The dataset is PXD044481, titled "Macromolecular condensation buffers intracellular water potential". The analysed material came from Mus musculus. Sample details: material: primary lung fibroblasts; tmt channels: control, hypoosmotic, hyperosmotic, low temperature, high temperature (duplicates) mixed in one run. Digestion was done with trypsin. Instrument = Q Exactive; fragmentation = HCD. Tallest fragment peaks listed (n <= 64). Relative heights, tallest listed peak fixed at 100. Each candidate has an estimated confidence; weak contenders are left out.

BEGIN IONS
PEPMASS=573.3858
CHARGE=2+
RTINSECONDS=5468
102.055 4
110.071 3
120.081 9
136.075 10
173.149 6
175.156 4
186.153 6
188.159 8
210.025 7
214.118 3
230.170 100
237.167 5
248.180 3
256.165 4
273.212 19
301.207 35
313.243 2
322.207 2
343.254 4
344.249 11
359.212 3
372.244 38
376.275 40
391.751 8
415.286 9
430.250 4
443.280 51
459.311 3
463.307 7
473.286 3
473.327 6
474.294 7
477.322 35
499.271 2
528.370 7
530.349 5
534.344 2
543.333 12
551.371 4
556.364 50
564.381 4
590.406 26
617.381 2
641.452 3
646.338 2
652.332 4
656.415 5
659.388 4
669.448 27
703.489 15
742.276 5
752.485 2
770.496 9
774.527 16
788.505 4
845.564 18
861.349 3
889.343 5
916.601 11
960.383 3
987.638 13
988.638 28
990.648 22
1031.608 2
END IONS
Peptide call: [TMT6plex]-AAALLTK[TMT6plex] (prob. 0.99)
Mods: a TMT 6/10/11-plex tag on the N-terminus and a TMT 6/10/11-plex tag on K7; Chemical formula: C47[13C]8H98N10[15N]2O13; Theoretical neutral mass: 1144.7585 Da; Error: -1.3 ppm; Matched intensity: 67%; Bonds covered: 6 of 6; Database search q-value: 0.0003; Protein match: UBX domain-containing protein 4 (Ubxn4, Q8VCH8); Observed mass: 1144.757 Da
Fragment matches:
  230.17 cleaved tag
  443.28 b3
  556.36 b4
  376.28 y1
  372.24 b2
  301.21 b1
  477.32 y2
  669.45 b5
  590.41 y3
  273.21 a1
  845.56 y6
  774.53 y5
  703.49 y4
  344.25 a2
  770.50 b6
  415.29 a3
  528.37 a4
  256.17 int AAL
  564.38 prec-H2O^2+
  641.45 a5
  459.31 y2-H2O
  752.49 b6-H2O